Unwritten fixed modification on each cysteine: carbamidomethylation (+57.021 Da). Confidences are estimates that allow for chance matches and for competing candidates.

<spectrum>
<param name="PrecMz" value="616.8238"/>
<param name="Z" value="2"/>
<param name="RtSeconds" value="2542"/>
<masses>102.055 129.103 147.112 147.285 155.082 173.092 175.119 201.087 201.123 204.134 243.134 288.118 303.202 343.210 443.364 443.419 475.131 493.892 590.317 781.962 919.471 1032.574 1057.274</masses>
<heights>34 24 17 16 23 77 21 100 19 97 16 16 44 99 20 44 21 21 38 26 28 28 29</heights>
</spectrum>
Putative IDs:
1. EAIESLSAEVGK (confidence 99%)
PTMs: none | Elemental formula: C52H89N13O21 | Mass error: +2.8 ppm | Cleavages seen: 6 of 11 | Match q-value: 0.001 | Protein match: Methyl-accepting transducer domain-containing protein (HMPREF9195_00031, A0AA87NP90) | Stretches of unproven order: E1-A2, E4-L6, S7-E9
Fragment assignments: b2 (201.09) | y2 (204.13) | a2 (173.09) | y3 (303.20) | y6 (590.32) | a1 (102.06) | y9 (919.47) | y1-H2O (129.10) | int SL (201.12) | y1 (147.11) | int SAE (288.12) | int IE (243.13)

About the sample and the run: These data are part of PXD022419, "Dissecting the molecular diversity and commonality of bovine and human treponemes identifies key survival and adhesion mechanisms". Conditions of this sample: material: cell pellet. The protease here was trypsin. Instrument | Q Exactive.